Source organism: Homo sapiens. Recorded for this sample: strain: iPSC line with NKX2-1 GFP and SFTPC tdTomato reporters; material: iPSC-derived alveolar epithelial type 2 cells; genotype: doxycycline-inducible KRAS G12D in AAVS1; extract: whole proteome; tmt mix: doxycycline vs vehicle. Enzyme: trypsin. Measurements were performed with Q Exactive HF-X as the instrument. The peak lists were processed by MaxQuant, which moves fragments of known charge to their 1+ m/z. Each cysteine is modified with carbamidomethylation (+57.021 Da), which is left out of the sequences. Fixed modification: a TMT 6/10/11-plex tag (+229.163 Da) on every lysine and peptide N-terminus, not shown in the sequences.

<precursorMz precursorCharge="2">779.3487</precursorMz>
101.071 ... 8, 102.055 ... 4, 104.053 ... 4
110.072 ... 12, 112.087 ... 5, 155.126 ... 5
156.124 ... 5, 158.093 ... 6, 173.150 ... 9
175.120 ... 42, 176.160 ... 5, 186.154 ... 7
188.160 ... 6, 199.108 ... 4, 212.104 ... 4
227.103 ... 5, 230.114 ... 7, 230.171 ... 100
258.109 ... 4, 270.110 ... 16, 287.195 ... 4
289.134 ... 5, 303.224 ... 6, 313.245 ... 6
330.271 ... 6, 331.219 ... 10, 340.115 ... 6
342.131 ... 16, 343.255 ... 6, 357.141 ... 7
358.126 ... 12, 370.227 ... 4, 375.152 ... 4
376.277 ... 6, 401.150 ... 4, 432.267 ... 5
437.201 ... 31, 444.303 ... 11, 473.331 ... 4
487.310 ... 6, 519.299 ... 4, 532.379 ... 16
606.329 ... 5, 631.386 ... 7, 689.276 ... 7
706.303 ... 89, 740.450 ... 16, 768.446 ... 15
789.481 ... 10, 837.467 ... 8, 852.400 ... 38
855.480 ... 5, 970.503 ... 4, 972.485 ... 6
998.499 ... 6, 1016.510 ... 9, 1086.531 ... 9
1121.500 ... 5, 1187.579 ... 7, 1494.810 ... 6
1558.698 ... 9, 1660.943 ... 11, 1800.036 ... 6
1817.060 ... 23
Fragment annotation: 104.053 immonium M; 112.087 immonium R-NH3; 158.093 y1-NH3; 175.120 y1; 230.171 whole tag; 270.110 internal-DPG; 289.134 y2-NH3; 303.224 a1; 331.219 b1; 401.150 internal-MDPG; 432.267 b2; 437.201 y3; 519.299 b3; 606.329 b4; 689.276 y6-NH3; 706.303 y6; 852.400 b6; 1121.500 b9
Match: TTSSMDPGDMMR
Reliability: almost certain, 99%
Other possibilities: -
Mods: only the fixed ones
Formula: C58[13C]4H105N16[15N]O23S3
Monoisotopic mass: 1556.6836 Da
Precursor mass error: -0.5 ppm
Intensity explained: 52%
Bonds covered: 7 of 11
Taxon: Homo sapiens
Residues the ladder does not order: M5-D6, P7-D9